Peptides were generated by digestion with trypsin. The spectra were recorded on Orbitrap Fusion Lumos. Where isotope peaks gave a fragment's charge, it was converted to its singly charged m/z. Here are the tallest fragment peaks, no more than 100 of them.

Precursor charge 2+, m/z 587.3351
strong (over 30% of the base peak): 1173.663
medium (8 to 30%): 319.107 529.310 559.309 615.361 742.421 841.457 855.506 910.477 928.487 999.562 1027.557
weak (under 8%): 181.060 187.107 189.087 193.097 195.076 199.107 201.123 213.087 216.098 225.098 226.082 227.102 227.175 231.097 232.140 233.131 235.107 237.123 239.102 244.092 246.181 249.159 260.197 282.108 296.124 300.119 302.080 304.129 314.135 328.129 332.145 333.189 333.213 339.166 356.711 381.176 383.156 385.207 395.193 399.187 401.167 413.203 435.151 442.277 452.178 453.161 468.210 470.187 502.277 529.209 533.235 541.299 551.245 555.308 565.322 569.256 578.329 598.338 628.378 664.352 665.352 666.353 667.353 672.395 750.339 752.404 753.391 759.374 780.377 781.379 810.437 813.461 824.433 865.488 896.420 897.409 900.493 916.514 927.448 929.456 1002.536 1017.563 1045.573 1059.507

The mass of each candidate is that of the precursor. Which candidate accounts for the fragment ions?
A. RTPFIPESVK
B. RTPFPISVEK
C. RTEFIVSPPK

A, that is, RTPFIPESVK. Matching b and y ions: 12 for A, 6 for B and 3 for C.

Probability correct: 0.99
Annotated peaks: prec = 1173.663, b5 = 615.361, a9 = 999.562, b8 = 928.487, y5 = 559.309, b7 = 841.457, b9 = 1027.557, b8-H2O = 910.477, prec-H2O++ = 578.329, int. PES-H2O = 296.124, y3 = 333.213, int. PES = 314.135, b4 = 502.277, a8 = 900.493, a7 = 813.461, y2 = 246.181, y9 = 1017.563, y8 = 916.514, int. PESV = 413.203, b6++ = 356.711, b7-NH3 = 824.433, b5-NH3 = 598.338, y5-H2O = 541.299, y6 = 672.395